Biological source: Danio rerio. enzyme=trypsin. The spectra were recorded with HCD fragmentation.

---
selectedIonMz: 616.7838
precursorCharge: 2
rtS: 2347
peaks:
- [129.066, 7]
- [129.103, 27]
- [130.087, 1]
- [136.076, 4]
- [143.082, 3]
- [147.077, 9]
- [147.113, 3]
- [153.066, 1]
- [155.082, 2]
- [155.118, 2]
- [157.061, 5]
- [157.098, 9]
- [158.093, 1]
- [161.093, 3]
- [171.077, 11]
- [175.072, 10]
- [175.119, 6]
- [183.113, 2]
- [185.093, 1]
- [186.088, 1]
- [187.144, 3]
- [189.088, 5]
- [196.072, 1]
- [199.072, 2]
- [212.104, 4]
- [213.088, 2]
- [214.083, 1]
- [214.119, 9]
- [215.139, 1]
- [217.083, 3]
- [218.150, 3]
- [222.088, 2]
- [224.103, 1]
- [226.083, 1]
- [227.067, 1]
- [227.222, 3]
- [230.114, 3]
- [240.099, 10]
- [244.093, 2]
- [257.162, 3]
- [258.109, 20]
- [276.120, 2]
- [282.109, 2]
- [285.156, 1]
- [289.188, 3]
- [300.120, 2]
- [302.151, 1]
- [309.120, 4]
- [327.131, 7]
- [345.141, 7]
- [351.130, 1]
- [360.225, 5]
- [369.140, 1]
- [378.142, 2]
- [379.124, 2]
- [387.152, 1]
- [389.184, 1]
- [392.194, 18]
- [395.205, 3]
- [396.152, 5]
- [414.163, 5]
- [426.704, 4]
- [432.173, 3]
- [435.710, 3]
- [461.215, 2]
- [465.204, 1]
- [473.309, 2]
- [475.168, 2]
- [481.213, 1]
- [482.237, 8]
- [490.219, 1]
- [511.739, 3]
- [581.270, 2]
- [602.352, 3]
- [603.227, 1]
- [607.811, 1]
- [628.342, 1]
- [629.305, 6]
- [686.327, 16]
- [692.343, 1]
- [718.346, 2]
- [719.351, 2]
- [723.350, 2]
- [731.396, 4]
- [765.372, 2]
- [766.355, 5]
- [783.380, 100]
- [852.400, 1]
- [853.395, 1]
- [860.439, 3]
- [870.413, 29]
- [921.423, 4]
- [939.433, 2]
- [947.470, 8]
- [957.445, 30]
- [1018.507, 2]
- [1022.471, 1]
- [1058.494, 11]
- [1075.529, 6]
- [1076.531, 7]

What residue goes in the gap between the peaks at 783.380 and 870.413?
The match is serine (S): gap 87.033, residue mass 87.032.

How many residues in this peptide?
A total of 12 residues.

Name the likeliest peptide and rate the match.
SSTSSPGFSGYR
Posterior probability: 99%
Competing matches: nothing close

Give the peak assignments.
{"175.12": "y1", "395.21": "y3", "482.24": "y4", "629.31": "y5", "686.33": "y6", "783.38": "y7", "392.19": "y7 2+", "870.41": "y8", "435.71": "y8 2+", "957.45": "y9", "1058.49": "y10", "175.07": "b2", "276.12": "b3", "158.09": "y1-NH3", "765.37": "y7-H2O", "766.36": "y7-NH3", "852.40": "y8-H2O", "426.70": "y8-H2O 2+", "939.43": "y9-H2O", "157.06": "b2-H2O", "258.11": "b3-H2O", "345.14": "b4-H2O", "432.17": "b5-H2O", "147.08": "a2", "155.08": "internal PG", "161.09": "internal ST-CO", "171.08": "internal ST-H2O", "185.09": "internal SP", "189.09": "internal ST", "302.15": "internal PGF", "389.18": "internal SPGF", "136.08": "imm. Y"}
Probably mixed in: GVGASEEEIAAAK, 2+, precursor 616.31. Ions: y1 147.11, b2 157.10, b3 214.12, y2 218.15, b4 285.16, y3 289.19, y4 360.23, y5 473.31, y6 602.35, y7 731.40, y8 860.44, y9 947.47, y10 1018.51, y11 1075.53